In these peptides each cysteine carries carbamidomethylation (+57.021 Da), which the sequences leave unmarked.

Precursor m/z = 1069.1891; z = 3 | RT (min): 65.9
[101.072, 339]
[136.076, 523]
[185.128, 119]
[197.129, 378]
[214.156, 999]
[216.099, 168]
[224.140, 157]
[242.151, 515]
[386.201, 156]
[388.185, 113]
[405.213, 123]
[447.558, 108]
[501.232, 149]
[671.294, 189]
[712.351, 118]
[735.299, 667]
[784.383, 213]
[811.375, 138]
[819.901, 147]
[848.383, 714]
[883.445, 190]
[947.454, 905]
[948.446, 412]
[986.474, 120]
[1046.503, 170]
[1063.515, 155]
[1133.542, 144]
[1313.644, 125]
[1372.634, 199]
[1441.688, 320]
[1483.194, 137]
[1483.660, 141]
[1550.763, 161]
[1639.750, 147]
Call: QLYEEEIR[+10.0083]ELQSQISDTSVVLSM[+15.9949]DNSR[+10.0083] (90%)
Modified residues: a heavy SILAC label on R8, oxidation on M23 and a heavy SILAC label on R27
Elemental formula: C120[13C]12H217N29[15N]8O52S
Calculated monoisotopic mass: 3204.5359 Da
Bond coverage: 12 of 26
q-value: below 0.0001
Observed mass: 3204.545 Da
Order not shown by the fragments: Q1-L2, E4-L10, Q11-D16, S22-M23, N25-S26
Peak assignments:
101.072  a1
136.076  imm Y
185.128  y1
214.156  a2
216.099  int QS
224.140  b2-H2O
242.151  b2
386.201  y3
388.185  b3-NH3
405.213  b3
501.232  y4
671.294  y6-CH4SO
712.351  b11-H2O^2+
735.299  y6
784.383  y7-CH4SO
819.901  b13-H2O^2+
848.383  y7
947.454  y8
986.474  b16^2+
1046.503  y9
1063.515  p-NH3^3+
1133.542  y10
1313.644  b10

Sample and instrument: Experimental condition: organism: Homo sapiens; hepatitis C virus; strain: Huh7.5; material: cell lysate streptavidin pull-down; extract: biotinylated proteins, streptavidin enrichment, in-gel trypsin digest. The protease here was trypsin. Recorded with HCD fragmentation (instrument: Q Exactive).